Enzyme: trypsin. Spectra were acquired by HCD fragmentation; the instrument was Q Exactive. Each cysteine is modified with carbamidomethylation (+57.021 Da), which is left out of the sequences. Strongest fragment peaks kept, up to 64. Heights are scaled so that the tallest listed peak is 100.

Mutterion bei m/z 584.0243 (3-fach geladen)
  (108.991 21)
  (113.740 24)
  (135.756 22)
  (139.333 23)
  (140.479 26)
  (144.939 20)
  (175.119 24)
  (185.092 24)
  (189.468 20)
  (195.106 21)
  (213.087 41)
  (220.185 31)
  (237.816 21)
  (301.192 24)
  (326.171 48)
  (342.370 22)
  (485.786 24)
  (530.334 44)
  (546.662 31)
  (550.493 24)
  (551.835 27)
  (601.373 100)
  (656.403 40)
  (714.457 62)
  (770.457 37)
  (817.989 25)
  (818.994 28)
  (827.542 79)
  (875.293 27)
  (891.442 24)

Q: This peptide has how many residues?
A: It contains 16 residues.

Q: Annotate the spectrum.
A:
175.119,y1 +R
530.334,y4 +LNK
601.373,y5 +A
301.192,y5^2
714.457,y6 +L
827.542,y7 +L
656.403,y12^2
770.457,y14^2 +DL
818.994,y15^2 +P
326.171,b3 +LPD
185.092,internal PD-CO
213.087,internal PD

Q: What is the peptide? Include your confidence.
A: LPDLVNSAILLALNKR
Probability: 0.99

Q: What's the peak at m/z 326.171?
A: Assignment for m/z 326.171: b3, i.e. the first 3 residues (LPD), charge 1+.